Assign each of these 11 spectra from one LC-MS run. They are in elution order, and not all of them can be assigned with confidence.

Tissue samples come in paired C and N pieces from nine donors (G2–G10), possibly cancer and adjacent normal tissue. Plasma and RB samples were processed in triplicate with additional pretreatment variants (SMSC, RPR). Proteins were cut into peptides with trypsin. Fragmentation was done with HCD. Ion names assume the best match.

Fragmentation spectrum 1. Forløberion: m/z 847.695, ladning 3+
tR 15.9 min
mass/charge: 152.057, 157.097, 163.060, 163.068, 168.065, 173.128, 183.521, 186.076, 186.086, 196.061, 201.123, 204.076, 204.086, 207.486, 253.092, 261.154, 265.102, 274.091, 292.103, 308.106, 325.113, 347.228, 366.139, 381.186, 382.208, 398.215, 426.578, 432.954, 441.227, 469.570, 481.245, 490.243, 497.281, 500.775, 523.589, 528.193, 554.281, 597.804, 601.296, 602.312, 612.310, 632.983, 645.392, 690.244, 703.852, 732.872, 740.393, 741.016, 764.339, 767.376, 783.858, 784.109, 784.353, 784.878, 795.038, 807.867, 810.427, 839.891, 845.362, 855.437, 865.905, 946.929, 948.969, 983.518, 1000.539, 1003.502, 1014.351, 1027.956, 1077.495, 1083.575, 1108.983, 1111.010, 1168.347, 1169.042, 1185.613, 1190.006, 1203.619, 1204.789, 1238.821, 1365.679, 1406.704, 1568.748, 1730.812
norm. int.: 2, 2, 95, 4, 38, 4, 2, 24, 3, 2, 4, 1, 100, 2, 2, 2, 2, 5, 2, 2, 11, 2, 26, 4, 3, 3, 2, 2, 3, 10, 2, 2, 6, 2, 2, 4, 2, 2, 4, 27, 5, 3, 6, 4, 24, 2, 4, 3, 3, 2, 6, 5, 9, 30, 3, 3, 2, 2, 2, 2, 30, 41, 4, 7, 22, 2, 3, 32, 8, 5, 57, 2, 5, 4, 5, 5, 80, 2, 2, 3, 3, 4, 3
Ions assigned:
261.154 → y2
398.215 → y3
201.123 → b2
490.243 → b5
740.393 → b7
381.186 → y3-NH3
173.128 → a2
168.065 → ox HexNAc-2H2O
186.076 → ox HexNAc-H2O
204.086 → ox HexNAc
366.139 → ox HexHexNAc
469.570 → Y2 3+
500.775 → Y0 2+
523.589 → Y3 3+
528.193 → ox Hex2HexNAc
602.312 → Y1 2+
703.852 → Y2 2+
784.878 → Y3 2+
865.905 → Y4 2+
946.929 → Y5 2+
1000.539 → Y0
1203.619 → Y1
1406.704 → Y2
1568.748 → Y3
1730.812 → Y4
Candidate: SLTTSLHNK plus an N-glycan near 1541 Da; its composition is open
Reliability: very likely

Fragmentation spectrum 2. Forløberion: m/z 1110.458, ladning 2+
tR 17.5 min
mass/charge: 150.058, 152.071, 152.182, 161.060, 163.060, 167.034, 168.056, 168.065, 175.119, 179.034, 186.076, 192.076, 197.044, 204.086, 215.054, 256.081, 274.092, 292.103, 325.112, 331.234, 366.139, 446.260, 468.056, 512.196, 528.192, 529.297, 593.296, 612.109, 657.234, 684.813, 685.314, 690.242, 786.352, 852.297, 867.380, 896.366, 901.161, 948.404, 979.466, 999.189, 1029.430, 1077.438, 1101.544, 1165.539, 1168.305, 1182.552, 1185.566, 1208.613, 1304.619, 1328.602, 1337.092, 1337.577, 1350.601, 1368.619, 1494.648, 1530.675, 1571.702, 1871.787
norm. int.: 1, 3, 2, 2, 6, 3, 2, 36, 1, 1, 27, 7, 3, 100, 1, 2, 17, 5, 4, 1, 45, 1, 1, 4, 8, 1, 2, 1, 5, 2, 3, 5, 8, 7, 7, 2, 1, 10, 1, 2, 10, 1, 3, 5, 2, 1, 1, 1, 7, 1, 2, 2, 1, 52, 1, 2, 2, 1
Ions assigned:
331.234 → y3
446.260 → y4
593.296 → y5
948.404 → b8
529.297 → y5-CH4SO
168.065 → ox HexNAc-2H2O
186.076 → ox HexNAc-H2O
204.086 → ox HexNAc
366.139 → ox HexHexNAc
528.192 → ox Hex2HexNAc
684.813 → Y1 2+
786.352 → Y2 2+
867.380 → Y3 2+
1029.430 → Y5 2+
1165.539 → Y0
1368.619 → Y1
1571.702 → Y2
685.314 → Y1 2+ 13C
Candidate: VNETEM[Oxidation]DIAK, glycosylated (about 1054 Da of glycan, composition uncertain)
Reliability: very likely

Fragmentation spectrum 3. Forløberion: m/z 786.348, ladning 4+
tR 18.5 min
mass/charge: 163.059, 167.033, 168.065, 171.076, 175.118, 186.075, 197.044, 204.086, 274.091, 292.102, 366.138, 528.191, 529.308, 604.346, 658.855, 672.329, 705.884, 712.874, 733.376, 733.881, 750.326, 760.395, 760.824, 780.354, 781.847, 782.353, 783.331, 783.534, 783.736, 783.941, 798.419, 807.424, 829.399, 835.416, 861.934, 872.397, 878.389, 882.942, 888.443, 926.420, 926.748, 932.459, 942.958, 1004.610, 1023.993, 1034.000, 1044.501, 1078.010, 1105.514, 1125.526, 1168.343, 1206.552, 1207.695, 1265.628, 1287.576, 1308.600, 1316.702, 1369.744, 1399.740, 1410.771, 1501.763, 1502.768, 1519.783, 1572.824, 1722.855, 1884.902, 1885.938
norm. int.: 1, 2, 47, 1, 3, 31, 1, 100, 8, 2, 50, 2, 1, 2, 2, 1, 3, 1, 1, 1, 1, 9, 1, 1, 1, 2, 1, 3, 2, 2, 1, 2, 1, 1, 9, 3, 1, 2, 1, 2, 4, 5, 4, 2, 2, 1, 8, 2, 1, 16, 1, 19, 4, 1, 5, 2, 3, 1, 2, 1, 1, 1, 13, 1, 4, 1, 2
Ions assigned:
175.118 → y1
798.419 → y7
168.065 → ox HexNAc-2H2O
186.075 → ox HexNAc-H2O
204.086 → ox HexNAc
366.138 → ox HexHexNAc
528.191 → ox Hex2HexNAc
658.855 → Y0 2+
760.395 → Y1 2+
861.934 → Y2 2+
942.958 → Y3 2+
1023.993 → Y4 2+
1316.702 → Y0
1519.783 → Y1
1722.855 → Y2
1884.902 → Y3
Candidate: KLNYTLSQGHR, glycosylated (about 1826 Da of glycan, composition uncertain)
Reliability: very likely

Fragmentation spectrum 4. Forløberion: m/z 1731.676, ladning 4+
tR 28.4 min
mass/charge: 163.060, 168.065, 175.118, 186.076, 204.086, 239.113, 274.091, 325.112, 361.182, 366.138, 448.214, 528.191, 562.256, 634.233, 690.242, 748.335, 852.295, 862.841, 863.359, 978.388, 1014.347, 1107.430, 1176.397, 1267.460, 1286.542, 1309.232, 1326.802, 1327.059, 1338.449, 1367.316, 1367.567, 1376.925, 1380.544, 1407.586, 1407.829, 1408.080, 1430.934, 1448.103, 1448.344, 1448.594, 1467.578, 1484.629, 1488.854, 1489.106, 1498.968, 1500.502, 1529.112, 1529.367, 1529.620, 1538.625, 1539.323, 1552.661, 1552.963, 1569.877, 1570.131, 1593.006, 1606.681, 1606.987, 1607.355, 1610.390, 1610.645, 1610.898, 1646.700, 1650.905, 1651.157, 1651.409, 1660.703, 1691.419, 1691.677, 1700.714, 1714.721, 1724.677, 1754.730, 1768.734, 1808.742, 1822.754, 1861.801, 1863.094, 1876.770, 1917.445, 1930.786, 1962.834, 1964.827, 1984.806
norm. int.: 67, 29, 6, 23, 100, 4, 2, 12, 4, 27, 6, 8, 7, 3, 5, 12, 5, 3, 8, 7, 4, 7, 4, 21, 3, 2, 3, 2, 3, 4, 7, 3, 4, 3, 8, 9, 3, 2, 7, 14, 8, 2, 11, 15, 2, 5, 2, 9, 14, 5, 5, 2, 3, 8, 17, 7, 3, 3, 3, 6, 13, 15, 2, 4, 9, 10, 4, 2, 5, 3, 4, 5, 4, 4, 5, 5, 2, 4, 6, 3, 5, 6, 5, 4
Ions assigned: nothing assigned
Candidate: unidentified

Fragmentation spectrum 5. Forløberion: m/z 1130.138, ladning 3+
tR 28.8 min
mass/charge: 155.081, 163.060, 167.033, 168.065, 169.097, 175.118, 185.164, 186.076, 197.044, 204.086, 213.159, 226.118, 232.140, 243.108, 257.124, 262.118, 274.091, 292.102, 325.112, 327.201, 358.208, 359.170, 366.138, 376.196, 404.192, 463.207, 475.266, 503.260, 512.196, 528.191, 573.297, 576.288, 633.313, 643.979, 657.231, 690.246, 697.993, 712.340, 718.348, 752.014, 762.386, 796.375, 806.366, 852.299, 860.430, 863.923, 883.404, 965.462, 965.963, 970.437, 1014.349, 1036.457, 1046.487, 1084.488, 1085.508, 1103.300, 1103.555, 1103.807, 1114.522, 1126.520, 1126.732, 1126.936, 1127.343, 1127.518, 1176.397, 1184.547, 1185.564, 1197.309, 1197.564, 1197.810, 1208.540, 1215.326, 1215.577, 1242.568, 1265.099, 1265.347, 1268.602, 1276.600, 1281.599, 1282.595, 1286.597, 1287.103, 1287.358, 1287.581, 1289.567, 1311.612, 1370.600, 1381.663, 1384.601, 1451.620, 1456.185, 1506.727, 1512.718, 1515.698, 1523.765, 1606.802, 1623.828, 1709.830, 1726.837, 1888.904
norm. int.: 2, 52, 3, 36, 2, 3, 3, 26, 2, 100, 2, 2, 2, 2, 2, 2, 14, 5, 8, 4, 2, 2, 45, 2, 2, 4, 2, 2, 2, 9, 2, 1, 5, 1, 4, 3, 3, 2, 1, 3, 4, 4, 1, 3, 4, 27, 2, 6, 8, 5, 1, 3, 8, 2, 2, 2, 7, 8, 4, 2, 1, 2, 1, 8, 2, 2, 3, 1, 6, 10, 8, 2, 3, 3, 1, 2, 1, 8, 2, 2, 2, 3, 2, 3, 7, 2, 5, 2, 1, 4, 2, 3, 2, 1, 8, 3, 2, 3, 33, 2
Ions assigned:
175.118 → y1
232.140 → y2
463.207 → y4
576.288 → y5
633.313 → y6
796.375 → y7
883.404 → y8
970.437 → y9
1084.488 → y10
1197.564 → y11
1311.612 → y12
213.159 → b2
327.201 → b3
185.164 → a2
168.065 → ox HexNAc-2H2O
186.076 → ox HexNAc-H2O
204.086 → ox HexNAc
366.138 → ox HexHexNAc
528.191 → ox Hex2HexNAc
643.979 → Y2 3+
697.993 → Y3 3+
752.014 → Y4 3+
762.386 → Y0 2+
863.923 → Y1 2+
965.462 → Y2 2+
1046.487 → Y3 2+
1127.518 → Y4 2+
1208.540 → Y5 2+
1523.765 → Y0
1726.837 → Y1
965.963 → Y2 2+ 13C
Candidate: LVNLNSSYGLC[Carbamidomethyl]AGR plus an N-glycan near 1865 Da; its composition is open
Reliability: very likely

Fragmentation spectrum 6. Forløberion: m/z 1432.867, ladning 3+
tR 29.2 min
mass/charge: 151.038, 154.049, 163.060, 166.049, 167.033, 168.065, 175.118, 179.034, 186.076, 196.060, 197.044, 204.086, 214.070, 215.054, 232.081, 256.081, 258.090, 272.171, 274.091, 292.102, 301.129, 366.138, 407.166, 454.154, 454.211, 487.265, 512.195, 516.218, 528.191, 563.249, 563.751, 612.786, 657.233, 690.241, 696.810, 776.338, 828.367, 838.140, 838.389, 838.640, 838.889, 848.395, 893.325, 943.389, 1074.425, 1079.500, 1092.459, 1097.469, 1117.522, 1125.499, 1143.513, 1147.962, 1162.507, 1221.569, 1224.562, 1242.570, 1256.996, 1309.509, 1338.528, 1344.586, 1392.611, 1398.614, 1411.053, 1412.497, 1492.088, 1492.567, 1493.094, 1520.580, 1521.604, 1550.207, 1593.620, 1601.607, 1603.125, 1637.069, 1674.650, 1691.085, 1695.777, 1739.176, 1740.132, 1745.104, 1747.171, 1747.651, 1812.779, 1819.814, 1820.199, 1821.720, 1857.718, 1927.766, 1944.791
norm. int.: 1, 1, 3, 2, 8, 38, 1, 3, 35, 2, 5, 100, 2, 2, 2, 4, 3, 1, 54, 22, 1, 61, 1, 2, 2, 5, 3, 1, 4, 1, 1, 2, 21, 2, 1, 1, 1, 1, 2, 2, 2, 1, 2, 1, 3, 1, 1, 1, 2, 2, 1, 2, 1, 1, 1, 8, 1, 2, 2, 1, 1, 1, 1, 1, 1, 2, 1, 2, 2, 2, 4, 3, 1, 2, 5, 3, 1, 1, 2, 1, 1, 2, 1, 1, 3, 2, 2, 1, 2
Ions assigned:
487.265 → y4
776.338 → y6
1092.459 → y9
1309.509 → y11
1521.604 → y13-H2O
301.129 → b3-H2O
893.325 → b9-NH3
168.065 → ox HexNAc-2H2O
186.076 → ox HexNAc-H2O
204.086 → ox HexNAc
274.091 → ox NeuAc-H2O
292.102 → ox NeuAc
366.138 → ox HexHexNAc
512.195 → ox HexHexNAcFuc
528.191 → ox Hex2HexNAc
657.233 → ox HexHexNAcNeuAc
1074.425 → Y1 2+
1256.996 → Y3 2+
1944.791 → Y0
Candidate: GN[Glycan:HexNAc4Hex5Fuc1NeuAc2]FSTEGC[Carbamidomethyl]GC[Carbamidomethyl]VC[Carbamidomethyl]EPGWK at M+1
Reliability: very likely

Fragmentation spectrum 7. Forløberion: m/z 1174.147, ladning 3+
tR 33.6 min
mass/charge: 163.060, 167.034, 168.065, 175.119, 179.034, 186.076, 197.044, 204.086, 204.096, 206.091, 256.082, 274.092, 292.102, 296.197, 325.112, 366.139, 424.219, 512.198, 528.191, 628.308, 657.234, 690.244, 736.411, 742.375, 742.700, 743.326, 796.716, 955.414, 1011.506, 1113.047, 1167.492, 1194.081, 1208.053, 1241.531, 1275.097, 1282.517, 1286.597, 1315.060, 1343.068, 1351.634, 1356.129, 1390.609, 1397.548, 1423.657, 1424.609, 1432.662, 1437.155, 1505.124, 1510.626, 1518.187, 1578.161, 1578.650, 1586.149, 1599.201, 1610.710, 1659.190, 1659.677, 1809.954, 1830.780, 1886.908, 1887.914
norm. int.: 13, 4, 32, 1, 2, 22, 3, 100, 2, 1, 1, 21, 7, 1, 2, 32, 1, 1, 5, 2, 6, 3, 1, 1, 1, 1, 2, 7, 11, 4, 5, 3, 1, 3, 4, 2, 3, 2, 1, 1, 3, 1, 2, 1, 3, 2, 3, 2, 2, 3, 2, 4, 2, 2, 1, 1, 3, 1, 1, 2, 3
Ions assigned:
424.219 → y3
628.308 → y5
955.414 → y8
1167.492 → y10
1282.517 → y11
1397.548 → y12
1510.626 → y13
168.065 → ox HexNAc-2H2O
186.076 → ox HexNAc-H2O
204.086 → ox HexNAc
366.139 → ox HexHexNAc
512.198 → ox HexHexNAcFuc
528.191 → ox Hex2HexNAc
1241.531 → Y1 2+
1343.068 → Y2 2+
1505.124 → Y4 2+
1586.149 → Y5 2+
Candidate: NATYGYVLDDPDPDDGFNYK, glycosylated (about 1241 Da of glycan, composition uncertain)
Reliability: very likely

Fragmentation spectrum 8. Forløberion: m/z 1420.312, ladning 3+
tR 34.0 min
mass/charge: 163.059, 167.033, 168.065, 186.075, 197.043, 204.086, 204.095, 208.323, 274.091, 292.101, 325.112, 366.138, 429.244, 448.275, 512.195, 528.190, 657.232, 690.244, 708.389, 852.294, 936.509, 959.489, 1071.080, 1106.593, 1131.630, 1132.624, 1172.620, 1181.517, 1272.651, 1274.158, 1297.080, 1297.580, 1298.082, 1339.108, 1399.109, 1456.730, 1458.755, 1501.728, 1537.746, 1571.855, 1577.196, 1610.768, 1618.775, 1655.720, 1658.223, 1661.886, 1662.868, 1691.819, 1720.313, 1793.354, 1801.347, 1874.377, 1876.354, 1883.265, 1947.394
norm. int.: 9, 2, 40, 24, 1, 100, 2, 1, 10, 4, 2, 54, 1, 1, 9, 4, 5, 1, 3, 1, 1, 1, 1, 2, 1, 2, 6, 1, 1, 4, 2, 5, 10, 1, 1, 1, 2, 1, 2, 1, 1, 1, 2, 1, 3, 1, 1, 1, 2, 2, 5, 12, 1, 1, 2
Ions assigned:
708.389 → y6
959.489 → y8
1272.651 → y11
1458.755 → y13
168.065 → ox HexNAc-2H2O
186.075 → ox HexNAc-H2O
204.086 → ox HexNAc
366.138 → ox HexHexNAc
512.195 → ox HexHexNAcFuc
528.190 → ox Hex2HexNAc
1071.080 → Y0 2+
1172.620 → Y1 2+
1274.158 → Y2 2+
Candidate: GILNATISVAEINHPVTTYK plus an N-glycan near 2118 Da; its composition is open
Reliability: very likely

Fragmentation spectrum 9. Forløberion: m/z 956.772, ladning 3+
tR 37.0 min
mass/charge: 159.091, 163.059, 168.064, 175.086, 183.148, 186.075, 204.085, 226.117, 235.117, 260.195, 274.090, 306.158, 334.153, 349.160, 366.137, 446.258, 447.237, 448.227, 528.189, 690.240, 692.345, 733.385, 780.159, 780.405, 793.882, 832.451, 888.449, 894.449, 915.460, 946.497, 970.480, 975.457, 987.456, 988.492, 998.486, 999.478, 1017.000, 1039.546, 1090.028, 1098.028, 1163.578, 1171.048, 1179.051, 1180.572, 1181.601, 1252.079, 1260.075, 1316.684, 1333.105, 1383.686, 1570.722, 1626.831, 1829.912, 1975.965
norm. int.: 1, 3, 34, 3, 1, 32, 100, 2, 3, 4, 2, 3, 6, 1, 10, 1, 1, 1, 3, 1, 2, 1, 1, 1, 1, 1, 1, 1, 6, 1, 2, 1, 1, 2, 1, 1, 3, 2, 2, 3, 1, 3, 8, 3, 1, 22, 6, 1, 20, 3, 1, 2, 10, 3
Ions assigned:
260.195 → y2
446.258 → y4
733.385 → y6
832.451 → y7
946.497 → y8
334.153 → b2
447.237 → b3
894.449 → b7
1163.578 → b9-H2O
306.158 → a2
168.064 → ox HexNAc-2H2O
186.075 → ox HexNAc-H2O
204.085 → ox HexNAc
366.137 → ox HexHexNAc
528.189 → ox Hex2HexNAc
915.460 → Y1 2+
988.492 → Y1+Fuc 2+
1017.000 → Y2 2+
1090.028 → Y2+Fuc 2+
1098.028 → Y3 2+
1179.051 → Y4 2+
1260.075 → Y5 2+
1626.831 → Y0
1829.912 → Y1
1975.965 → Y1+Fuc
235.117 → internal-PH
349.160 → internal-PHN
448.227 → internal-PHNV
159.091 → W immonium
Candidate: FWLPHN[Glycan:HexNAc3Hex3Fuc1]VTWADLK
Reliability: very likely

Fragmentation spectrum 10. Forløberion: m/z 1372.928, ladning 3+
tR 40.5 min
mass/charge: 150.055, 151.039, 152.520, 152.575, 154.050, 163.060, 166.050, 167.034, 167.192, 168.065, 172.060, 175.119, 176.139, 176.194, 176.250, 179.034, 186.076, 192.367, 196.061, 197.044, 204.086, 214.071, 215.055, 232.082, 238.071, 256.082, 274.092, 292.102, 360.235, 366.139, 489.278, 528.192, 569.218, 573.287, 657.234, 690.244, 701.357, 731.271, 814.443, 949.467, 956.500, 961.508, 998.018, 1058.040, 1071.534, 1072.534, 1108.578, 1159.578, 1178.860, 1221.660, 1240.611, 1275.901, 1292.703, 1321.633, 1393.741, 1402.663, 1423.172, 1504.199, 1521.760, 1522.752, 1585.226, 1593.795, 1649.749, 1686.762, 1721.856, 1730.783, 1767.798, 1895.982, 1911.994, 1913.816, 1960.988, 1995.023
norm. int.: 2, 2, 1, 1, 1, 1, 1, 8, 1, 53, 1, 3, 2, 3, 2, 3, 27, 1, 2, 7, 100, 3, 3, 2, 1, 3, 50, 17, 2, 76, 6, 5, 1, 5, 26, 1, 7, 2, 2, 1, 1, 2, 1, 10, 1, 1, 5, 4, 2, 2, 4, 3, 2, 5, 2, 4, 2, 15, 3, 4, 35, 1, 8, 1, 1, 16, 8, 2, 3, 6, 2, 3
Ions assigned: nothing assigned
Candidate: no confident match

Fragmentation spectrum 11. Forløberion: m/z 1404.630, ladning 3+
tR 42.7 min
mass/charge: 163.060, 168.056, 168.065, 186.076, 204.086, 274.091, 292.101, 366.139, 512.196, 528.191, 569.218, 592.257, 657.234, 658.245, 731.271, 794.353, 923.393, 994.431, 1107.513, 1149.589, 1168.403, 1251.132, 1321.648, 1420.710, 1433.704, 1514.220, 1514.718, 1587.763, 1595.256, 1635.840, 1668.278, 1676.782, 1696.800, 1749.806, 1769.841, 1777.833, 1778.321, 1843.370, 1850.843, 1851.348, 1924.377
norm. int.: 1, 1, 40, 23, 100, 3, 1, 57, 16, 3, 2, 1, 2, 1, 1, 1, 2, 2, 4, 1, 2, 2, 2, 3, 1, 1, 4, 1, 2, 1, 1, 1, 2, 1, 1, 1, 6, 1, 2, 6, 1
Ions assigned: nothing assigned
Candidate: not identified